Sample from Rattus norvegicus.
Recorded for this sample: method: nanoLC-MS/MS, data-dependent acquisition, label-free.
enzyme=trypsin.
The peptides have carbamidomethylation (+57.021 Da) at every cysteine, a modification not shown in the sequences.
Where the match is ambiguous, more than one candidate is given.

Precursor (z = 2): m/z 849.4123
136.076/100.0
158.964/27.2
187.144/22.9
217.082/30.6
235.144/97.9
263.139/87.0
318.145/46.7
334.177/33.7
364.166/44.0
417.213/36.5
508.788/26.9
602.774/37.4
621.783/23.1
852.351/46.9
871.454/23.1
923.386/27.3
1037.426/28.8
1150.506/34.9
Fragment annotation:
ion	m/z
Imm-Y	136.076
a2	235.144
b2	263.139
y8	852.351
y3	364.166
b4-H2O	417.213
y11	1150.506
b3	334.177
TD internal	217.082
y10	1037.426
y9	923.386
Shortlist:
1. VYATILNAGTNTDGCK	fairly high
Mods: only the fixed ones; Elemental formula: C71H116N20O26S; Error: +0.6 ppm; Share of listed intensity explained: 73%; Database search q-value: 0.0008